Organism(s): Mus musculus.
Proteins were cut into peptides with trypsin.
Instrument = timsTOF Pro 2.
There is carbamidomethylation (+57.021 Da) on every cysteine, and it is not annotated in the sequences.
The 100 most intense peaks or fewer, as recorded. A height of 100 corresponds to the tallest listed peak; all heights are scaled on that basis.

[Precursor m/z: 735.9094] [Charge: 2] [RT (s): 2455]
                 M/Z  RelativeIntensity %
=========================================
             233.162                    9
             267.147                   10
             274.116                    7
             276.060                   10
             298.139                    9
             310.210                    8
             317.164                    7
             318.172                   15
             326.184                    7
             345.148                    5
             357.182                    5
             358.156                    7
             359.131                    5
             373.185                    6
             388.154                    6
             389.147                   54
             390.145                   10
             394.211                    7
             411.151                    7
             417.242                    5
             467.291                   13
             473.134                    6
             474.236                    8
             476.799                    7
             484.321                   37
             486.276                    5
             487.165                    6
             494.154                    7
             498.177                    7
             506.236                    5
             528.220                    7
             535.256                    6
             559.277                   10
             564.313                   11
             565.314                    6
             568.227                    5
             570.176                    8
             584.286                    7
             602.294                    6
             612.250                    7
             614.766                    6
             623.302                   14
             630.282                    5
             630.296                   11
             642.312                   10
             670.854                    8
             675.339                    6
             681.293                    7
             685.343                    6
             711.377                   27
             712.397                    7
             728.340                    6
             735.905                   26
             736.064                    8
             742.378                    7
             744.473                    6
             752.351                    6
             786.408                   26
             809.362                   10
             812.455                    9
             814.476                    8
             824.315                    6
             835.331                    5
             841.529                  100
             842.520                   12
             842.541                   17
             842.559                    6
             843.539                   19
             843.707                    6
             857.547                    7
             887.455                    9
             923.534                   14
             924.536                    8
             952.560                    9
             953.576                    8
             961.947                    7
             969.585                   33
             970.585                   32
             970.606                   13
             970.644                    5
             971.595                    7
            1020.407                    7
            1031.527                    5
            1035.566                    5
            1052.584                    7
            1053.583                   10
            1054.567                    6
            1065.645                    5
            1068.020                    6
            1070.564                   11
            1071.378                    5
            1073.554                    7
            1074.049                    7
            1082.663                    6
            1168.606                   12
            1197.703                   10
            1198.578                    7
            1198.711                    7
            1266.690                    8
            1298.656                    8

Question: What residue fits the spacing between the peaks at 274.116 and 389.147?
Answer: With a residue mass of 115.027, aspartate (D) matches the gap of 115.031.

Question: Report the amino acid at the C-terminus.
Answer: That is arginine (R).

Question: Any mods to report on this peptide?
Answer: No.

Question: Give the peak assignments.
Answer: 841.529 y7+, 389.147 b3+, 484.321 y4+, 969.585 y8+, 970.585 y8+ iso1, 735.905 precursor++, 467.291 y4-NH3+, 630.296 b5+, 1197.703 y10+, 952.560 y8-NH3+, 670.854 y11-NH3++, 310.210 internal LPV, 971.595 y8+ iso2, 1198.711 y10+ iso1, 274.116 b2+, 1082.663 y9+, 602.294 a5+, 744.473 y6+, 373.185 internal QPF, 1065.645 y9-NH3+

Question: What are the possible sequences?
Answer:
  LCDIQPFLPVLR [0.99]
Likely co-fragmented peptide: TTVDELVFFVNGK (2+), giving 417.242 y4+, 564.313 y5+, 711.377 y6+, 923.534 y8+